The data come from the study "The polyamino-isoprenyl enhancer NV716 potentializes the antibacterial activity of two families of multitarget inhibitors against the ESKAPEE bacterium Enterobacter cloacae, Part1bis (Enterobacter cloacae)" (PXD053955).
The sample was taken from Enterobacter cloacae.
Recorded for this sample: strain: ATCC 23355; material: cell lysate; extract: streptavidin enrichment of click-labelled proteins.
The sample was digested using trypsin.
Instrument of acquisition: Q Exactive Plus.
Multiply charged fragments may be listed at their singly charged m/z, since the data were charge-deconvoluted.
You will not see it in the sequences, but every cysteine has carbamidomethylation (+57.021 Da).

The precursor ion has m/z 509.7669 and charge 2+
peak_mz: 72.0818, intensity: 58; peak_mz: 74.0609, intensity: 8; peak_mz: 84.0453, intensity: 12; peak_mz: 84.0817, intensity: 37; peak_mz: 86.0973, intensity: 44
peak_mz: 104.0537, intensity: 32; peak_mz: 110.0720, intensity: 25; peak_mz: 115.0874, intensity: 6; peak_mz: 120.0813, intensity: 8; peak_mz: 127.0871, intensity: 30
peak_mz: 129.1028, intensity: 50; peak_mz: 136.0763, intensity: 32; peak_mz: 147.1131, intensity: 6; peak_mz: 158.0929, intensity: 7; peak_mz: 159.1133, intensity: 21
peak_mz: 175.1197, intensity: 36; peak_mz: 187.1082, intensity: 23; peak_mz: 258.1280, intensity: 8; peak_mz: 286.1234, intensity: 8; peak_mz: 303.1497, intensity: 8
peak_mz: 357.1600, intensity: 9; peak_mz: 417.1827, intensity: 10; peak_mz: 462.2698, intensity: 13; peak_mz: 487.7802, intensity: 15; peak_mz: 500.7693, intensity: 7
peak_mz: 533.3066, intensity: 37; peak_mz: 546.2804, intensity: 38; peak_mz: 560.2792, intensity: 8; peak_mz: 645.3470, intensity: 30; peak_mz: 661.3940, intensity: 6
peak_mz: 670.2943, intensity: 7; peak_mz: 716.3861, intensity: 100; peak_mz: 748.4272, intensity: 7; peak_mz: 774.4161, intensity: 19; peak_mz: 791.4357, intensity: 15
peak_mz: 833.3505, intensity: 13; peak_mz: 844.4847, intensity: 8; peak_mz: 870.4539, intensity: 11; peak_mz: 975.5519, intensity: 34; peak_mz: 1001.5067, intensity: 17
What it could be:
- [Carbamyl]-MKAVSHFR	50%
- MK[Carbamyl]AVSHFR	30%
- other	20%
The site of the modification is ambiguous.
Protein: Glycine--tRNA ligase beta subunit (glyS, A0AB37VI91)
Residues: 564-571
Ions assigned (first sequence): 72.0818: immonium V, 84.0817: immonium K-NH3, 104.0537: immonium M, 110.0720: immonium H, 120.0813: immonium F, 158.0929: y(1)-NH3, 159.1133: internal VS-CO, 175.1197: y(1), 187.1082: internal VS, 286.1234: b(2)-NH3, 303.1497: b(2), 357.1600: b(3)-NH3, 546.2804: y(4), 645.3470: y(5), 716.3861: y(6), 844.4847: y(7)